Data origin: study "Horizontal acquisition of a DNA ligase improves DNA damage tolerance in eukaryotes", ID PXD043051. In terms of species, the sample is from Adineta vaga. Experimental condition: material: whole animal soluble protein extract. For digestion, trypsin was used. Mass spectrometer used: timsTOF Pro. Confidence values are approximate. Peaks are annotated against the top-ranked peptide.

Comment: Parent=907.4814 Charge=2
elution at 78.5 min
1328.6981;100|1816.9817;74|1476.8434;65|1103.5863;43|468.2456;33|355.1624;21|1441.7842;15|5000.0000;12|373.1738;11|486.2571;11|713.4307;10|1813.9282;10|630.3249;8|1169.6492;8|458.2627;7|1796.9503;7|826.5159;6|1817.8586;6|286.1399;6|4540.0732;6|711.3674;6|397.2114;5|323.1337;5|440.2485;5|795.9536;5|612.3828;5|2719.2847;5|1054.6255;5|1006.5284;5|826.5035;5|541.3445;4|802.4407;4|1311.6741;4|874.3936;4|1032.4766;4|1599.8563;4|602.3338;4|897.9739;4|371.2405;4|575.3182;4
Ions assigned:
ion	m/z
y5	575.3182
y7	802.4407
y9	1006.5284
y10	1103.5863
y12	1328.6981
y13	1441.7842
y15	1599.8563
b3	286.1399
b4	373.1738
b5	486.2571
b7	711.3674
y12-NH3	1311.6741
b4-H2O	355.1624
b5-H2O	468.2456
a5	458.2627
Interpretation: DVASLPQPGFNLAESIR
Posterior probability: 99%
PTMs: none | Precursor mass error: +6.2 ppm | Intensity explained: 50% | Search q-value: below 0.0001 | Neutral mass: 1812.948 Da | Residues whose order the peaks leave open: D1-V2, P6-Q7, G9-F10, N11-L12, A13-R17